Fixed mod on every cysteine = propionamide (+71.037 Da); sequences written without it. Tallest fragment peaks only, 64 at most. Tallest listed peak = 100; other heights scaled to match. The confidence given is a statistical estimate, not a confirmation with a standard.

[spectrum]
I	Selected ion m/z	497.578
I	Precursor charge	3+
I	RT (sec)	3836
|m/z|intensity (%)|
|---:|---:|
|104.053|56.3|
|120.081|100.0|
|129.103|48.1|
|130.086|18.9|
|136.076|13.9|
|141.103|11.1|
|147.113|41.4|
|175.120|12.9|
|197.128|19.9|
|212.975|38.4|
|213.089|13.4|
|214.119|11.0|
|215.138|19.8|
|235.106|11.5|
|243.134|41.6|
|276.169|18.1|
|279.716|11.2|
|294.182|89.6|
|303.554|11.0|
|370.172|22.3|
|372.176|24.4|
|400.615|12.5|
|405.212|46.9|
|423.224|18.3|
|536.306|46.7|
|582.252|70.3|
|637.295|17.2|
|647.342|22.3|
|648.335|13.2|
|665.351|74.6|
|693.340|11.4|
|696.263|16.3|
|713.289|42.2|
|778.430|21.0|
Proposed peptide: APNSPDMLEIEFK 0.99
Modifications: none; Formula: C66H103N15O22S; Cleavages seen: 8 of 12; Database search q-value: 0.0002; Species: Bos taurus; Observed mass: 1489.712 Da; Residues the ladder does not order: A1-S4, P5-D6
Peak annotations:
147.113  y1
294.182  y2
423.224  y3
536.306  y4
665.351  y5
778.430  y6
370.172  b4
582.252  b6
713.289  b7
129.103  y1-H2O
130.086  y1-NH3
276.169  y2-H2O
405.212  y3-H2O
647.342  y5-H2O
696.263  b7-NH3
141.103  a2
213.089  internal PD
215.138  internal LE-CO
243.134  internal LE
372.176  internal EIE
104.053  Imm-M
120.081  Imm-F

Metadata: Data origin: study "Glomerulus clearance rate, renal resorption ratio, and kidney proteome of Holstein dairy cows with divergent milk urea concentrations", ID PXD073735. The sample was taken from Bos taurus. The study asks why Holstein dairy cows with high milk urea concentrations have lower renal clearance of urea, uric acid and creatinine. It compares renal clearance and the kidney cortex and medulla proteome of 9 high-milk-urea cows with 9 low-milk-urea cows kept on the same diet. Conditions of this sample: strain: German Holstein; material: kidney cortex and medulla; medium: total mixed ration, 15% crude protein. enzyme=trypsin. The data come from Q Exactive HF.